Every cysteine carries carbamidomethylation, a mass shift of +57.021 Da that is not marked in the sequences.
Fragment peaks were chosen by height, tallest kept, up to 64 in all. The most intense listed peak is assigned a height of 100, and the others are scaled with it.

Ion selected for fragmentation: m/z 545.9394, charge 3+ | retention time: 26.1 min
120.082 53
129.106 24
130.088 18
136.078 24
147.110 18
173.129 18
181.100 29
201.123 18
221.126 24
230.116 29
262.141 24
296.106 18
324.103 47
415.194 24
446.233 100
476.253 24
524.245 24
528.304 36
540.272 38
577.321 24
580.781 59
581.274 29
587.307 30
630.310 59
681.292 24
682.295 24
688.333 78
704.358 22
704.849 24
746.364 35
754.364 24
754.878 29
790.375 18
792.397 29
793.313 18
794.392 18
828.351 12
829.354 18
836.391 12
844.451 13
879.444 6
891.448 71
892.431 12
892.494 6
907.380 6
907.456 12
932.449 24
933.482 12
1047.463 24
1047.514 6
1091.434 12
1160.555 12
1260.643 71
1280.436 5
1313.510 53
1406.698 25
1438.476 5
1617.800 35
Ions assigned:
  120.082 F immonium
  130.088 y1-NH3+
  147.110 y1+
  230.116 b3+
  262.141 y2+
  476.253 b5+
  524.245 y9++
  540.272 p-NH3+++
  580.781 y10++
  587.307 y5+
  630.310 y11++
  704.358 b7+
  754.364 y13++
  932.449 y8+
  1047.463 y9+
  1160.555 y10+
  1406.698 y12+
ID: GATFVLDCGKPVEDK - near certain
Molecular formula: C71H114N18O24S
Calculated mass: 1634.7974 Da
Explained intensity: 32%
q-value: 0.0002
Precursor neutral mass: 1634.796 Da

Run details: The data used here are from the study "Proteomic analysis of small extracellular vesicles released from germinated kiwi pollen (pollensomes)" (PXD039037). The specimen is from Actinidia chinensis. Protease: trypsin. Measured on TripleTOF 6600.